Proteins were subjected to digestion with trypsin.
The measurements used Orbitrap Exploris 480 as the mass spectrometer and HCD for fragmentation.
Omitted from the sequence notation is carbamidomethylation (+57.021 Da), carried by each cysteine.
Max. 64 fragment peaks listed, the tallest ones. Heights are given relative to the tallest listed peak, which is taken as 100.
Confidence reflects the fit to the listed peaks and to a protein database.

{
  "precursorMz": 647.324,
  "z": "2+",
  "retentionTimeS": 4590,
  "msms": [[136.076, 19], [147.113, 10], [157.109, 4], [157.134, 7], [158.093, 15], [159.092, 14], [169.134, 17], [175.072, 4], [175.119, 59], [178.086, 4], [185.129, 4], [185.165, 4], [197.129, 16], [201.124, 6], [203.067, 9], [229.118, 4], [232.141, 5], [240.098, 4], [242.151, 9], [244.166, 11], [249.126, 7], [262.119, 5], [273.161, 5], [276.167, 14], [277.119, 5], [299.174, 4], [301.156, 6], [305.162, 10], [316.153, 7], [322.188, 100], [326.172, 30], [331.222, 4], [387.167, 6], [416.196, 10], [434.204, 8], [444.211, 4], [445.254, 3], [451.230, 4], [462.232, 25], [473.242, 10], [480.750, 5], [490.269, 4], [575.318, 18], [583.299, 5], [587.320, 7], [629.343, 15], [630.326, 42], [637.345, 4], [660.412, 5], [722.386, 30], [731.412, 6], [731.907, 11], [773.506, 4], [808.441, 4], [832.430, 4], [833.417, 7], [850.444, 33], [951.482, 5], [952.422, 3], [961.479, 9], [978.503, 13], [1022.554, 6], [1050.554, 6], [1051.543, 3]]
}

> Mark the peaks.
y1-H2O = 157.109, y1-NH3 = 158.093, a2 = 175.072, y1 = 175.119, b2 = 203.067, y2 = 276.167, b3 = 316.153, b4 = 444.211, y4 = 462.232, y8-H2O 2+ = 480.750, y5 = 575.318, y6 = 722.386, b7 = 832.430, y7-NH3 = 833.417, y7 = 850.444, y8-NH3 = 961.479, y8 = 978.503

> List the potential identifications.
SDLQQFIGETR 99%

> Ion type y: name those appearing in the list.
y1, y2, y4, y5, y6, y7 and y8.

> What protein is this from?
Mucolipin-3 (A0A8R1WLD8), residues 543 to 553.

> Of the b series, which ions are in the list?
b2, b3, b4 and b7.